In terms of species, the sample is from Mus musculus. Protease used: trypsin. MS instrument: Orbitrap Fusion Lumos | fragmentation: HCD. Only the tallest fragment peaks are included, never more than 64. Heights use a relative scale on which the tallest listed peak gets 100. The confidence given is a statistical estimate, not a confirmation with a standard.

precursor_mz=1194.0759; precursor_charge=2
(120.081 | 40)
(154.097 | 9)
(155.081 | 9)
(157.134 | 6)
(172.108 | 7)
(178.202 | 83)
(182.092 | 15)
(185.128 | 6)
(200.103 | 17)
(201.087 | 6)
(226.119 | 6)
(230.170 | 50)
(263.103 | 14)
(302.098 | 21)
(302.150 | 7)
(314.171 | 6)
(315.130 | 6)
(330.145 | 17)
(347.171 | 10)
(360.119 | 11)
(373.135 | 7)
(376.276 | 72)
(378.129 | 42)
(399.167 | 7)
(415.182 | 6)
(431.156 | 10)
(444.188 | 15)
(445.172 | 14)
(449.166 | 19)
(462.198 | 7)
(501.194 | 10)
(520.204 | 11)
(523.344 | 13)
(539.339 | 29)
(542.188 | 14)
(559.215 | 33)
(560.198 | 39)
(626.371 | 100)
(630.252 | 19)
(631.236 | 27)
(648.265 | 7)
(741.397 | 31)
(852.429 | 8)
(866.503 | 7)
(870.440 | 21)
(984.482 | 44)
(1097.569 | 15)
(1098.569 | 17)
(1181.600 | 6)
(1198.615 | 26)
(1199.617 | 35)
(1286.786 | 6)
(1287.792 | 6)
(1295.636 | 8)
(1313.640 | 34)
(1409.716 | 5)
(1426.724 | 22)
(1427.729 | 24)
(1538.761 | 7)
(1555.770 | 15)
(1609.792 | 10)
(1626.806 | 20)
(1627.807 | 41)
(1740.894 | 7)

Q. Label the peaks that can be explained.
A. 626.371 = y3 | 376.276 = y1 | 230.170 = intact tag | 984.482 = y6 | 378.129 = int(FDD) | 120.081 = immonium F | 560.198 = b5-NH3 | 1199.617 = y8 13C | 1313.640 = y9 | 559.215 = b5-H2O | 741.397 = y4 | 539.339 = y2 | 631.236 = b6-NH3 | 1198.615 = y8 | 1427.729 = y10 13C | 1426.724 = y10 | 870.440 = y5 | 302.098 = int(DDA) | 1626.806 = y12 | 630.252 = b6-H2O | 449.166 = int(AFDD) | 330.145 = b3-NH3 | 200.103 = b2 | 1098.569 = y7 13C | 1555.770 = y11 | 1097.569 = y7 | 444.188 = b4-H2O | 182.092 = b2-H2O | 263.103 = int(FD) | 445.172 = b4-NH3 | 347.171 = b3 | 1609.792 = y12-NH3 | 1295.636 = y9-H2O | 852.429 = y5-H2O | 648.265 = b6 | 462.198 = b4 | 172.108 = a2 | 201.087 = int(AE) | 157.134 = int(AI-CO) | 415.182 = int(DDAI) | 314.171 = int(IAE) | 185.128 = int(AI)

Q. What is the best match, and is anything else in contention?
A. QAFDDAIAELDTLNEDSYK(+229.16)
How sure: 99%